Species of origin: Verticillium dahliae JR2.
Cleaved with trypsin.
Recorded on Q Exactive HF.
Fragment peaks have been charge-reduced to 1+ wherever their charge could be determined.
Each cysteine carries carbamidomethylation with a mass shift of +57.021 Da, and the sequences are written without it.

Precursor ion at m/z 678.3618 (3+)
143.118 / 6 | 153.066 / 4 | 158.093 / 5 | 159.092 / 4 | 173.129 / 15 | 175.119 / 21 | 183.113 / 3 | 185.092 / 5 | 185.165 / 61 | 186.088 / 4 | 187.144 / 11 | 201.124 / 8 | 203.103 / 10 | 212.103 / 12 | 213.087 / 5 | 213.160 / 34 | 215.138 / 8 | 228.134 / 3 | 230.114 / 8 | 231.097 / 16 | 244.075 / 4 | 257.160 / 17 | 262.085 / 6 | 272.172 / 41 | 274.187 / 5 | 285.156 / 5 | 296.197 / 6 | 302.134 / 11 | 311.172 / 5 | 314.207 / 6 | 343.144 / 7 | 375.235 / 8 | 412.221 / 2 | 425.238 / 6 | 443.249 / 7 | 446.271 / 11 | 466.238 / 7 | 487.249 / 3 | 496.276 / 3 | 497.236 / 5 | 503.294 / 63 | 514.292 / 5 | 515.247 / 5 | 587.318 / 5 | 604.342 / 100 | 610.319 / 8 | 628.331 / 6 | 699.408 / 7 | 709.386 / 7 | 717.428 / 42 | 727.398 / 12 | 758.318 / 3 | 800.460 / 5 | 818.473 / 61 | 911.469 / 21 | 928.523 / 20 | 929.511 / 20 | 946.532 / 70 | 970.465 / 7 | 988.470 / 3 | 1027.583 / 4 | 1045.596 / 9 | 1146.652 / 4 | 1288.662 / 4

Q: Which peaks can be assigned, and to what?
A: y1 175.119, y2 274.187, y3 375.235, y4 446.271, y5 503.294, y6 604.342, y7 717.428, y8 818.473, y9 946.532, y10 1045.596, y11 1146.652, b2 213.160, b3 314.207, b4 443.249, b5 514.292, b7 628.331, b8 727.398, b10 988.470, y1-17 158.093, y2-17 257.160, y6-17 587.318, y8-18 800.460, y9-18 928.523, y9-17 929.511, y10-18 1027.583, y12-18 1288.662, b3-18 296.197, b4-18 425.238, b5-18 496.276, b7-18 610.319, b8-18 709.386, b10-18 970.465, a2 185.165, a8 699.408, int. VT-28 173.129, int. VT-18 183.113, int. AGG 186.088, int. TL-28 187.144, int. VT 201.124, int. TE-28 203.103, int. QT-18 212.103, int. TE-18 213.087, int. TL 215.138, int. VQ 228.134, int. QT 230.114, int. TE 231.097, int. CT-18 244.075, int. CT 262.085, int. AGGV 285.156, int. TEA 302.134

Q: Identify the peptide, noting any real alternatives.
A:
1. LVTEAGGVCTVQTLTGATVR | 99%

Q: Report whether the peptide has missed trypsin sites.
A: Count: 0.